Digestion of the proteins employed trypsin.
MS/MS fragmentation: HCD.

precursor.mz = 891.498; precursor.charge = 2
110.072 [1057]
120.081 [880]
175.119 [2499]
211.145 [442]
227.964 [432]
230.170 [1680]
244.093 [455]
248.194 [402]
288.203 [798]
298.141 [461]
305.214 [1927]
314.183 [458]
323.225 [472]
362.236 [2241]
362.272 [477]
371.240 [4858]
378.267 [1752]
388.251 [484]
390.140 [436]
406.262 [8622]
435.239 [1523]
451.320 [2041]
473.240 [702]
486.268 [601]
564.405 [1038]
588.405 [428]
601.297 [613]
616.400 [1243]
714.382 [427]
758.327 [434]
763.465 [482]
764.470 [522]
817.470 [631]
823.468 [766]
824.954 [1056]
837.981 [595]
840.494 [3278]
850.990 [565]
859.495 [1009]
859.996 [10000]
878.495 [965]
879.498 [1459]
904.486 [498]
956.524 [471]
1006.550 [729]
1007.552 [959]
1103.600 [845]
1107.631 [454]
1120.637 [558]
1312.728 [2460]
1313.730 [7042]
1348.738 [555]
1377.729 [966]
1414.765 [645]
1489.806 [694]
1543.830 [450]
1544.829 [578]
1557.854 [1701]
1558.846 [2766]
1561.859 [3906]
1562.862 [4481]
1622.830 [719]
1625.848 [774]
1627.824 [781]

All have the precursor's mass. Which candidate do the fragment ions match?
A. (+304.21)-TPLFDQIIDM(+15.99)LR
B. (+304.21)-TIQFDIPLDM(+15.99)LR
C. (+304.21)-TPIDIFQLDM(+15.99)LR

(+304.21)-TPLFDQIIDM(+15.99)LR, choice A.

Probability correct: 0.99
Ions assigned:
  175.119 y1
  288.203 y2
  435.239 y3
  904.486 y7
  406.262 b1
  616.400 b3
  763.465 b4
  878.495 b5
  1006.550 b6
  371.240 y3-CH4SO
  486.268 y4-CH4SO
  840.494 y7-CH4SO
  1312.728 y11-CH4SO
  378.267 a1
  588.405 a3
  859.495 p-CH4SO²⁺
  473.240 PLFD internal
  601.297 PLFDQ internal
  714.382 PLFDQI internal
  120.081 immonium F
  305.214 intact tag